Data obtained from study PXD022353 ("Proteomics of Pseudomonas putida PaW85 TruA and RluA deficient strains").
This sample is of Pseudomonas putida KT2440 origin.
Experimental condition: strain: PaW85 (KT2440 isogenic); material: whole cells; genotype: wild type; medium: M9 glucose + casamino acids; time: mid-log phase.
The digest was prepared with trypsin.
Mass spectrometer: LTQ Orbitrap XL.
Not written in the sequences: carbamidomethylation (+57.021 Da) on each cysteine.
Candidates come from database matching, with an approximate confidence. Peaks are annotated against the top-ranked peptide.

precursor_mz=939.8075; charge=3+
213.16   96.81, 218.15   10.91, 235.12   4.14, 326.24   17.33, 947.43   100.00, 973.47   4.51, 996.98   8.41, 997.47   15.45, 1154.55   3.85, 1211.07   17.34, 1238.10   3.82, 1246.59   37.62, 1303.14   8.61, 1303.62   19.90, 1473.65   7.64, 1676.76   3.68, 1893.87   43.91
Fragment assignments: y2 +AK = 218.15, y8 = 973.47, y12 = 1473.65, y15 +PHW = 1893.87, y15^2 = 947.43, y16^2 +V = 996.98, y20^2 = 1211.07, y21^2 +A = 1246.59, y22^2 +I = 1303.14, b2 +VL = 213.16, b3 +I = 326.24, y21-NH3^2 = 1238.10, internal PH = 235.12
Top candidate: VLIANSNLVPHWANWEHFNELDAK
Estimated probability: 0.90
Molecular formula: C130H189N35O36; Precursor error: -1.0 ppm; Intensity explained: 89%; Cleavages seen: 8 of 23; Protein: Urocanate hydratase (hutU, Q88CZ6); Taxon: Pseudomonas putida; Stretches of unproven order: V1-L2, N5-L8, P10-W12, A13-E16, H17-D22, A23-K24